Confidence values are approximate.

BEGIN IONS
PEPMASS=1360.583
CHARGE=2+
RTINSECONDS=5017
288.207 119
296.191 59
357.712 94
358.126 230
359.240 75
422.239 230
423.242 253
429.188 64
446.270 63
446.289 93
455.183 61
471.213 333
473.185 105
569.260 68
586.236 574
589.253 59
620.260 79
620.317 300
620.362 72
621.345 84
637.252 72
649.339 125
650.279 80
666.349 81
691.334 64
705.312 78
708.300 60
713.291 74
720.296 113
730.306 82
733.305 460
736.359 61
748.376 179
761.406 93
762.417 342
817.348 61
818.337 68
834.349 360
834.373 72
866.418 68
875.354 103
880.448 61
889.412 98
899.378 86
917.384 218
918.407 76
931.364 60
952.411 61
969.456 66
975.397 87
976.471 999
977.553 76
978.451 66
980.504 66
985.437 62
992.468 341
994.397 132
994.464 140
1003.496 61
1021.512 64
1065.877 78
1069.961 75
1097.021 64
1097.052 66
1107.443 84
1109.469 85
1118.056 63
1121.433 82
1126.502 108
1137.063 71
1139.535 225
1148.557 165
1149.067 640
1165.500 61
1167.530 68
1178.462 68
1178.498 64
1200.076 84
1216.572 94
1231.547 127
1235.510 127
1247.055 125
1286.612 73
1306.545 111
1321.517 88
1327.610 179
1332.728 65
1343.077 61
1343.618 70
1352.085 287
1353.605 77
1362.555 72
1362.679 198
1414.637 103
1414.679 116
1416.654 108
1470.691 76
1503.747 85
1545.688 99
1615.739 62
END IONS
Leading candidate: [+42.0106]-ADEIDFTTGDAGASSTYPMQC[+71.0371]SALR 90%
Mods: acetylation on the N-terminus and propionamide on C21 | Chemical formula: C113H174N30O44S2 | Theoretical neutral mass: 2719.1742 Da | Explained intensity: 42% | Backbone bonds with an ion: 17 of 24 | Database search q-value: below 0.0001 | Measured neutral mass: 2719.151 Da
Peaks accounted for:
y2: 288.207
y3: 359.240
y4: 446.270
y5: 620.317
y6: 748.376
y8: 976.471
y9: 1139.535
y11: 1327.610
y12: 1414.637
y19^2+: 994.464
b3: 358.126
b4: 471.213
b5: 586.236
b6: 733.305
b7: 834.349
b10: 1107.443
b11: 1178.498
b12: 1235.510
b13: 1306.545
y19-H2O^2+: 985.437
b8-H2O: 917.384
a6: 705.312
parent-NH3^2+: 1352.085
internal DEID: 473.185

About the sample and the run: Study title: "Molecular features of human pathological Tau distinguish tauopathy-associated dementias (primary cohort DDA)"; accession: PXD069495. Species sampled: Homo sapiens. Sample details: material: cerebral cortex; clinical group: Alzheimer disease; extract: sarkosyl-insoluble fraction. Cleavage enzyme: trypsin. Which instrument? timsTOF Pro.